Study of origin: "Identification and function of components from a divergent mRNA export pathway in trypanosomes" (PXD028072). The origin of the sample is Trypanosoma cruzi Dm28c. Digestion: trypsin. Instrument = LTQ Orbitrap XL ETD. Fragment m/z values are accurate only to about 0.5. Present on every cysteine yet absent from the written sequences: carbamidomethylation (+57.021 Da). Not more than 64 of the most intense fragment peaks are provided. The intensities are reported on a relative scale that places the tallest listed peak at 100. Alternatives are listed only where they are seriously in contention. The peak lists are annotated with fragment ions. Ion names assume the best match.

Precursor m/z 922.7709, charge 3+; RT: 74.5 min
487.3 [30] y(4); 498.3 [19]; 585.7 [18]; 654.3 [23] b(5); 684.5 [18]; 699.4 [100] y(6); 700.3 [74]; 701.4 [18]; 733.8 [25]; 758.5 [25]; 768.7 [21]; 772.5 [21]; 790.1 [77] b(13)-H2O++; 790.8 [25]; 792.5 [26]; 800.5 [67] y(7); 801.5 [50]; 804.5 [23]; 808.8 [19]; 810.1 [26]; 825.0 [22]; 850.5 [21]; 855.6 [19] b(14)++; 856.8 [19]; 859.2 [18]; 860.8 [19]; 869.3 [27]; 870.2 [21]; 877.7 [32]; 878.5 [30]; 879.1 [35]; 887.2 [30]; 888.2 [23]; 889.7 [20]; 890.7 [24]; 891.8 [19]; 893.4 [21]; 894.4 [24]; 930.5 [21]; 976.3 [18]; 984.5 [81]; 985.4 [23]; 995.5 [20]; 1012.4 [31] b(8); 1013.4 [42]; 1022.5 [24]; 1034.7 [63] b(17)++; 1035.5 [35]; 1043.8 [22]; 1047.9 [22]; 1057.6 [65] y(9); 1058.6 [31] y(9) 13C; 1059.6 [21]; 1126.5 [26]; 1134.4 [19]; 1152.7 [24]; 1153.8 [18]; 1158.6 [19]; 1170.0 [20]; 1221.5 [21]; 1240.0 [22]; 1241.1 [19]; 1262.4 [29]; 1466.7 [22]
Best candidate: M[Oxidation]YDEVDGWLQETLLQETPDVVNR (strong)
Modified residues: oxidation on M1; Theoretical neutral mass: 2765.2854 Da; Error: +2.0 ppm; Intensity explained: 27%; From protein: Uncharacterized protein (TCDM_09798, V5BDQ3); Protein's organism: Trypanosoma cruzi; Stretches of unproven order: M1-V5, D6-W8, L9-L14, Q15-E16, P18-D19, V20-R23